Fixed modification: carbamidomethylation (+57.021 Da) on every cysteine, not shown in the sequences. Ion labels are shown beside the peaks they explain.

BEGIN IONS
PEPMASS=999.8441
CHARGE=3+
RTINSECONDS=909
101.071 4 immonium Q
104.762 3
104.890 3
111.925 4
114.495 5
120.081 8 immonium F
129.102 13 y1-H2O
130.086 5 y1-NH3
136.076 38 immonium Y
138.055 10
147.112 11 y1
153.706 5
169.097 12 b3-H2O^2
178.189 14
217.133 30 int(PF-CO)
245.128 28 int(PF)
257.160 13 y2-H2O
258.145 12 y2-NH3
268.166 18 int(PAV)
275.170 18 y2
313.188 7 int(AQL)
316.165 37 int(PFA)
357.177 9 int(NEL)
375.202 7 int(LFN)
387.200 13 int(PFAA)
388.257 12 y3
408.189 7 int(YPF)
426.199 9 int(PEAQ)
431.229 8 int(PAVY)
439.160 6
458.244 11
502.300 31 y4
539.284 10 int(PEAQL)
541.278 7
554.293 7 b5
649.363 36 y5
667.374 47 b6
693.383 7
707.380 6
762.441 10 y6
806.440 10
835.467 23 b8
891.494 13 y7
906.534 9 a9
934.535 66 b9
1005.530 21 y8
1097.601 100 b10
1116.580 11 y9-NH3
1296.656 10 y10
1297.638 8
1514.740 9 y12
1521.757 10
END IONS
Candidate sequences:
* KPEAQLPAVYPFAAAM(ox)YQNELFNLQK (confidence 0.99)
Modifications: oxidation on M16 | Elemental formula: C139H209N33O39S | Theoretical neutral mass: 2996.5106 Da | Precursor error: -0.0 ppm | Bonds covered: 15 of 25 | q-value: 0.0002 | Precursor neutral mass: 2996.510 Da | Order not shown by the fragments: K1-Q5, P7-A8, P11-A14, A15-M16, Y17-Q18

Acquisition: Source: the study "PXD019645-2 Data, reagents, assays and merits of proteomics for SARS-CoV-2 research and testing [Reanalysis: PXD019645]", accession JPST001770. Proteins were subjected to digestion with trypsin. Tandem mass spectra were obtained on Orbitrap Fusion Lumos.